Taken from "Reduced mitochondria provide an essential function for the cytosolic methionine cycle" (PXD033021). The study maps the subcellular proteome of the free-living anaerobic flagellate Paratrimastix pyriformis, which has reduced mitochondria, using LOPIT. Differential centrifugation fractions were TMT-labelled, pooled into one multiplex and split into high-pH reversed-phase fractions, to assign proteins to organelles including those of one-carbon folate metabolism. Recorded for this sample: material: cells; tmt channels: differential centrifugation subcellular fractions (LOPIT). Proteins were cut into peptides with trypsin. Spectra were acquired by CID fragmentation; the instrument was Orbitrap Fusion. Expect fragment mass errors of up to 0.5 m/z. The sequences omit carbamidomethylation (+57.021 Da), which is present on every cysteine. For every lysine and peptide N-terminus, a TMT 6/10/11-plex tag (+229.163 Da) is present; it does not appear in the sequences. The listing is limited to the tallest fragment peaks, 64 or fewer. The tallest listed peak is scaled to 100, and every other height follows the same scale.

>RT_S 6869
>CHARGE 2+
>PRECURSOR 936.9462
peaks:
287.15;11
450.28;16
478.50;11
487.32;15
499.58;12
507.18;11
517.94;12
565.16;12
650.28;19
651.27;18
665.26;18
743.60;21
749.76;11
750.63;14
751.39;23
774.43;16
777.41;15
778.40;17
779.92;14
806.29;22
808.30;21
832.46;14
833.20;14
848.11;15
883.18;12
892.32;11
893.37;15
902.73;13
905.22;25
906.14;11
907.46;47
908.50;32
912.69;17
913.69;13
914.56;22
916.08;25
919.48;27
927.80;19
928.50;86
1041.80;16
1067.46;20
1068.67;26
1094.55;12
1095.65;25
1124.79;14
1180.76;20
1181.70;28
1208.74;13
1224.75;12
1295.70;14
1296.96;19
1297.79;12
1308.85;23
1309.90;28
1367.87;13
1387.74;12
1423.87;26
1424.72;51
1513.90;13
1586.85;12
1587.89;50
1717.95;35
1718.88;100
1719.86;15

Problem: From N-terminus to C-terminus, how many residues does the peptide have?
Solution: Length: 14 residues.

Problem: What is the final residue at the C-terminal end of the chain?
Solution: H = histidine.

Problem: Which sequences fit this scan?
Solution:
1) TGVYTGVCLQDYMH, probability 99%

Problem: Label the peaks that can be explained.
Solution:
y2 287.15
y3 450.28
b3 487.32
y4 565.16
b4 650.28
y12++ 743.60
b5 751.39
y6 806.29
b6 808.30
b7 907.46
b7 iso1 908.50
precursor-H2O++ 927.80
b8 1067.46
b9 1180.76
b10 1308.85
b11 1423.87
b12 1586.85
b13 1717.95

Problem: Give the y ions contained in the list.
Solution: y2, y3, y4, y6 and y12.

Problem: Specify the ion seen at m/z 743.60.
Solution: Peak m/z 743.60 -> y12++: the last 12 residues (VYTGVCLQDYMH), charge 2+.